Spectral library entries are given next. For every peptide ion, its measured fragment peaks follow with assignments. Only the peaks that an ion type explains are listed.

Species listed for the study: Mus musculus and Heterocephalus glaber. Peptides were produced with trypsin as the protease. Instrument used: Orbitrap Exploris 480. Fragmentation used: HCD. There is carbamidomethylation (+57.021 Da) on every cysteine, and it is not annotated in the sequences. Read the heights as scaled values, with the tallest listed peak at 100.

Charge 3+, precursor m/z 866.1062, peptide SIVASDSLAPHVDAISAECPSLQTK
110.072 7 H immonium
129.103 8 y1-H2O
133.044 3 C(cam) immonium
143.119 6 int(VA-CO)
147.113 5 y1
159.077 3 int(AS)
171.113 12 int(VA)
173.129 100 a2
201.124 81 b2
235.119 17 int(PH)
248.160 9 y2
290.098 3 int(SDS)
300.192 34 b3
334.189 6 int(PHV)
358.209 6 y3-H2O
359.194 9 y3-NH3
371.232 13 b4
376.221 9 y3
426.238 7 int(PSLQ)
449.217 5 int(PHVD)
489.307 4 y4
520.253 9 int(PHVDA)
555.282 4 b6-H2O
633.338 10 int(PHVDAI)
673.389 41 y6
828.414 5 y15^2
828.921 6 y15^2 isotope
833.414 19 y7
876.933 33 y16^2
962.466 13 y8
1012.504 9 y19^2
1033.507 11 y9
1070.036 6 y20^2
1113.544 12 y21^2
1120.536 30 y10
1140.540 8 y22-NH3^2
1149.063 16 y22^2
1149.565 30 y22^2 isotope
1198.598 9 y23^2
1233.606 8 y11
1419.705 17 y13
1518.749 6 y14
1752.872 8 y16
1753.869 10 y16 isotope
Confidence in the match: 99%

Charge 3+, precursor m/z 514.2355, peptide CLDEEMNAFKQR
120.081 20 F immonium
133.043 26 a1
175.119 23 y1
217.082 19 int(DE-CO)
245.077 26 int(DE)
246.127 100 a2
259.095 7 int(EE)
274.122 9 b2
303.177 16 y2
356.109 6 int(DEE-H2O)
374.121 26 int(DEE)
382.215 11 y6^2
389.146 3 b3
431.272 25 y3
447.735 10 y7^2
503.252 8 y8-H2O^2
503.753 8 y8-H2O^2 isotope
512.257 14 y8^2
567.770 14 y9-H2O^2
576.780 11 y9^2
578.343 34 y4
625.782 10 y10-NH3^2
629.219 4 b5-H2O
632.353 4 y5-NH3
634.289 35 y10^2
647.236 4 b5
649.378 33 y5
690.834 5 y11^2
746.394 12 y6-NH3
763.423 44 y6
877.437 8 y7-NH3
894.462 28 y7
1023.504 16 y8
Confidence in the match: 99%

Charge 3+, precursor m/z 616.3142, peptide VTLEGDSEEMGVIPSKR
173.129 21 a2
175.120 18 y1
187.145 20 int(TL-CO)
201.124 24 b2
215.139 16 int(TL)
346.127 9 int(SEE)
390.245 7 y3
487.300 100 y4
600.386 51 y5
702.844 20 y13^2
756.478 60 y7
758.855 10 y14-NH3^2
767.379 14 y14^2
823.911 13 y15^2
887.517 26 y8
1016.562 15 y9
1145.591 9 y10
1404.688 10 y13
Confidence in the match: 99%